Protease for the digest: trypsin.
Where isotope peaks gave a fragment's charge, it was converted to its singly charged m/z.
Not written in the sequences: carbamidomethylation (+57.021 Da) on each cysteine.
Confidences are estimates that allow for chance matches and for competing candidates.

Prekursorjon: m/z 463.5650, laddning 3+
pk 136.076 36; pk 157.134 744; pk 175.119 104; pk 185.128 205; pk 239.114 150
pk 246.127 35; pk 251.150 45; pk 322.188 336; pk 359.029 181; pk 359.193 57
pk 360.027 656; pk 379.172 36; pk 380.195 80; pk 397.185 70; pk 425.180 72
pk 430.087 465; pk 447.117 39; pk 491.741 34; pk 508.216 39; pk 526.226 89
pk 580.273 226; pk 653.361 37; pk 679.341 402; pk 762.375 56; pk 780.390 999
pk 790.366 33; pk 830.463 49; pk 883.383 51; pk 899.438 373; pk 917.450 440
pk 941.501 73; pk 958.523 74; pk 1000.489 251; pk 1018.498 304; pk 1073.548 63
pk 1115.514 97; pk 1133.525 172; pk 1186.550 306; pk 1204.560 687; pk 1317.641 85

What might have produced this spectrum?
ALADTHTVEEFR
Estimated probability: 99%

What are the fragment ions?
| m/z | ion |
|---|---|
| 157.13 | a2 |
| 175.12 | y1 |
| 185.13 | b2 |
| 239.11 | TH internal |
| 322.19 | y2 |
| 425.18 | ADTH internal |
| 580.27 | y4 |
| 679.34 | y5 |
| 762.38 | y6-H2O |
| 780.39 | y6 |
| 899.44 | y7-H2O |
| 917.45 | y7 |
| 1000.49 | y8-H2O |
| 1018.50 | y8 |
| 1115.51 | y9-H2O |
| 1133.53 | y9 |
| 1186.55 | y10-H2O |
| 1204.56 | y10 |
| 1317.64 | y11 |

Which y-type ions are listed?
y1, y2, y4, y5, y6, y7, y8, y9, y10 and y11.

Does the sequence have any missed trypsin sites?
Missed sites: 0.